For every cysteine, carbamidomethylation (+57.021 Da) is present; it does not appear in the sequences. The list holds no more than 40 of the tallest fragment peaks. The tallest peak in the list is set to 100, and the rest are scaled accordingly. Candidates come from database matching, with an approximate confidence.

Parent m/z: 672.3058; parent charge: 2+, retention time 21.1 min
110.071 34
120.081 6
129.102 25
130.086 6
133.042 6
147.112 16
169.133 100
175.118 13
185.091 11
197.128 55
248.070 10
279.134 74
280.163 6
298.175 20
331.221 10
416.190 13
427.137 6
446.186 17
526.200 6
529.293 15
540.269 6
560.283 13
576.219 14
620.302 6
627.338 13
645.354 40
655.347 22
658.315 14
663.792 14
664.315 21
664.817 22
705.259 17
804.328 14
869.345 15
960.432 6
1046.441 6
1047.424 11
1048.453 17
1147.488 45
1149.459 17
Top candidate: PVTNQVECHPY
ID confidence: 99%
Monoisotopic mass: 1342.5976 Da
Precursor neutral mass: 1342.597 Da
Order not fixed by the main ion series: P1-V2, N4-Q5, P10-Y11
Fragment matches: 110.071 [immonium H], 133.042 [immonium C(cam)], 169.133 [a2], 197.128 [b2], 279.134 [y2], 280.163 [b3-H2O], 298.175 [b3], 416.190 [y3], 427.137 [internal ECH], 540.269 [b5], 576.219 [y4], 663.792 [p-NH3^2], 705.259 [y5], 804.328 [y6], 1046.441 [y8], 1048.453 [b9-NH3], 1147.488 [y9]

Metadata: Sample: Homo sapiens. Sample conditions: method: Q Exactive, LC-MS/MS. Fragmentation = HCD.